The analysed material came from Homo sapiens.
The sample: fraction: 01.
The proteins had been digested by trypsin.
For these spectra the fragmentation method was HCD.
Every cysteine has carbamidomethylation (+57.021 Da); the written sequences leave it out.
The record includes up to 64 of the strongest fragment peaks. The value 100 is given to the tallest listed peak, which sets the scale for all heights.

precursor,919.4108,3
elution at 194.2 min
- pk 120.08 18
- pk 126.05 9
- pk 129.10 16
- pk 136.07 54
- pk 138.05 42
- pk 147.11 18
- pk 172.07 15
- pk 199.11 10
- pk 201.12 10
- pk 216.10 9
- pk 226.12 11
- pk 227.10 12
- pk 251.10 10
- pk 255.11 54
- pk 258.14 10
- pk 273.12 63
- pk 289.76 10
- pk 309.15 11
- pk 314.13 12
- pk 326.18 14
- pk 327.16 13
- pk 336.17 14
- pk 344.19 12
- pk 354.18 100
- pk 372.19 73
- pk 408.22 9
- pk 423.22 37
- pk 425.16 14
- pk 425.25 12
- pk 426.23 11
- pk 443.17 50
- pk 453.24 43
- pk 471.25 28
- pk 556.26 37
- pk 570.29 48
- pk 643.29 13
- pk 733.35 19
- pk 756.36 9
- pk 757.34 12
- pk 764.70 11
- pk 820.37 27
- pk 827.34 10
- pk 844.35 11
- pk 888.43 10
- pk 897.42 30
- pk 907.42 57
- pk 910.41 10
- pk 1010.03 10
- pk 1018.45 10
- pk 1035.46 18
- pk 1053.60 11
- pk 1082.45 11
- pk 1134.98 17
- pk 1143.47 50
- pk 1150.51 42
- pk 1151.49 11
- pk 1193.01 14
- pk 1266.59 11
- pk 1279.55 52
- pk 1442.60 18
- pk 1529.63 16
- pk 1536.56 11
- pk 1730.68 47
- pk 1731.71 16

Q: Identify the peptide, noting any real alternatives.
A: GNTVVPESEISNSYEDQSSYFFEK 99%

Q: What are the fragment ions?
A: 120.08 (immonium F), 129.10 (y1-H2O), 136.07 (immonium Y), 147.11 (y1), 172.07 (b2), 199.11 (internal PE-CO), 201.12 (internal TV), 216.10 (internal NT), 227.10 (internal PE), 251.10 (internal SY), 255.11 (b3-H2O), 258.14 (y2-H2O), 273.12 (b3), 314.13 (internal PES), 344.19 (a4), 354.18 (b4-H2O), 372.19 (b4), 423.22 (y3), 443.17 (internal PESE), 453.24 (b5-H2O), 471.25 (b5), 556.26 (internal PESEI), 570.29 (y4), 643.29 (internal PESEIS), 733.35 (y5), 820.37 (y6), 907.42 (y7), 1018.45 (y8-NH3), 1035.46 (y8), 1134.98 (y19-NH3(2+)), 1143.47 (y19(2+)), 1150.51 (y9), 1193.01 (y20(2+)), 1279.55 (y10), 1442.60 (y11), 1529.63 (y12), 1730.68 (y14)

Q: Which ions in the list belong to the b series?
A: b2, b3, b4 and b5.

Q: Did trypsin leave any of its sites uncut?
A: Zero missed sites.